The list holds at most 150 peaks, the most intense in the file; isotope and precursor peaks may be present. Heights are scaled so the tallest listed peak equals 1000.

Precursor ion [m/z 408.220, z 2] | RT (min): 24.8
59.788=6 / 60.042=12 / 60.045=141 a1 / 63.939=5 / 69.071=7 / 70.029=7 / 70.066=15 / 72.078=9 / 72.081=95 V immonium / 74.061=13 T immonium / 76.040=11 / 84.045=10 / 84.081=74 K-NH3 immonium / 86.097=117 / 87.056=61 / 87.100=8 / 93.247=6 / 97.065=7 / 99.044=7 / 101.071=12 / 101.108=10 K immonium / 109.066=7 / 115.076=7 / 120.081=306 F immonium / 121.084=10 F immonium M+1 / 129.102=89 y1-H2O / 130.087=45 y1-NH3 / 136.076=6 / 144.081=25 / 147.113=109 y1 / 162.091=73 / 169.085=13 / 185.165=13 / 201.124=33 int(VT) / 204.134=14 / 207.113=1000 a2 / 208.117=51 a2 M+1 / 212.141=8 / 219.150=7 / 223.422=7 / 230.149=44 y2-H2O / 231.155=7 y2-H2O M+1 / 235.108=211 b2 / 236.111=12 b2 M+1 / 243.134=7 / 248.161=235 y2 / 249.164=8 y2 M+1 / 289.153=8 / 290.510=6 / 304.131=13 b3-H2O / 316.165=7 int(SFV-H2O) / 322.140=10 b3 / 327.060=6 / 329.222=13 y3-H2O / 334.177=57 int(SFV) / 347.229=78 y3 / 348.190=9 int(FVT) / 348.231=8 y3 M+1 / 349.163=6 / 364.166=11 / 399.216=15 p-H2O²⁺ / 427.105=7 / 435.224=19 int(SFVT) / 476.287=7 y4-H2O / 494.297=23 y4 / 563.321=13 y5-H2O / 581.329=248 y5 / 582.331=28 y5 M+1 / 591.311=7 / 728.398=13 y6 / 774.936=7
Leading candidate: SFSFVTK
Conf.: 0.99
Next best: nothing close
Chemical formula: C39H58N8O11
Share of listed intensity explained: 85%
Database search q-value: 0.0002
Source protein: Large ribosomal subunit protein uL11 (rplK, B0MHB0)
Residues: 65-71
Species: Anaerostipes caccae
Order not shown by the fragments: none

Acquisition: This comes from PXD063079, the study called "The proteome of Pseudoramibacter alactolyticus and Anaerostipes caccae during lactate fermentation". Species in the dataset: Anaerostipes caccae and Pseudoramibacter alactolyticus. Experimental condition: material: cells; time: mid-exponential phase. Proteins were cut into peptides with trypsin. The instrument in this experiment was Q Exactive; ions were fragmented by HCD.